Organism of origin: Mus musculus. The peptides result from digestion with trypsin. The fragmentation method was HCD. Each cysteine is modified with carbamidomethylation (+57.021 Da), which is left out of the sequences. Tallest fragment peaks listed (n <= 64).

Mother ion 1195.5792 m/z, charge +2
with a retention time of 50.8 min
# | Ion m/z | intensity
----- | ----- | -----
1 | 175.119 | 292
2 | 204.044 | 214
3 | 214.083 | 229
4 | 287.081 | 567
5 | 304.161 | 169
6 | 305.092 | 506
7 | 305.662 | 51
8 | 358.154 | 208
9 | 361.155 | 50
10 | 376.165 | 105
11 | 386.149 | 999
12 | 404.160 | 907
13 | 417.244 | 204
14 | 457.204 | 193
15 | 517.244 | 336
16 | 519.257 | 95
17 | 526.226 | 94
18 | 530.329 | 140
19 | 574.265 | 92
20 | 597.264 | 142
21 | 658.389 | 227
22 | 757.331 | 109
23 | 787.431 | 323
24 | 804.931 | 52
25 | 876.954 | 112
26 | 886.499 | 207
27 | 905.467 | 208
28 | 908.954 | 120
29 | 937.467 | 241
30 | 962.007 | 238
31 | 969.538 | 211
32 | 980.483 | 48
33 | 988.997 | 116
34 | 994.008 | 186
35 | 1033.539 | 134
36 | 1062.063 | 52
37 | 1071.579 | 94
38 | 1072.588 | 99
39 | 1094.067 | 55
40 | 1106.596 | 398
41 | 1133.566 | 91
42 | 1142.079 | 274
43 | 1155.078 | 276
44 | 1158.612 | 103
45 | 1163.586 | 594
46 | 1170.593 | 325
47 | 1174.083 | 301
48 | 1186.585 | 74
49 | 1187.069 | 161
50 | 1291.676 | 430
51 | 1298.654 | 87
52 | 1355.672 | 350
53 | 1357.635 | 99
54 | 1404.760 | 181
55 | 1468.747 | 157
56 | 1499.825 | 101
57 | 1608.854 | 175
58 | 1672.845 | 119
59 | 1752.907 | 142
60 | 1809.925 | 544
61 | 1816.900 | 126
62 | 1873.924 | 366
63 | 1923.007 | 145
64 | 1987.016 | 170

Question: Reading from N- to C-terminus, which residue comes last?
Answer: Arginine, written R.

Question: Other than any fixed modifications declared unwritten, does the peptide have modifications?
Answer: Yes, it carries carbamylation on the N-terminus and oxidation on M14.

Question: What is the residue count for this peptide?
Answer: It contains 21 residues.

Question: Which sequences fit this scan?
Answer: [Carbamyl]-CTVIGGSGFLGQHM[Oxidation]VEQLLER (0.90)

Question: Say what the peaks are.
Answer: y1 (175.119), b1 (204.044), b2-H2O (287.081), y2 (304.161), b2 (305.092), a3 (376.165), b3-H2O (386.149), b3 (404.160), y3 (417.244), b4 (517.244), y4 (530.329), b5 (574.265), y5 (658.389), b8-H2O (757.331), y6 (787.431), y16-CH4SO++ (876.954), y7 (886.499), y17-CH4SO++ (905.467), y16++ (908.954), y17++ (937.467), y18-CH4SO++ (962.007), y8-CH4SO (969.538), y18++ (994.008), y8 (1033.539), y20-CH4SO++ (1062.063), y20++ (1094.067), y9-CH4SO (1106.596), parent-CH4SO++ (1163.586), y9 (1170.593), parent-H2O++ (1186.585), parent-NH3++ (1187.069), y11-CH4SO (1291.676), y10 (1298.654), y11 (1355.672), b13 (1357.635), y12-CH4SO (1404.760), y12 (1468.747), y14-CH4SO (1608.854), y14 (1672.845), y16-CH4SO (1752.907), y17-CH4SO (1809.925), y16 (1816.900), y17 (1873.924), y18-CH4SO (1923.007), y18 (1987.016)

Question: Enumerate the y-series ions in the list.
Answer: y1, y2, y3, y4, y5, y6, y7, y8, y9, y10, y11, y12, y14, y16, y17, y18 and y20.

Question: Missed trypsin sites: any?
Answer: Missed cleavages: none.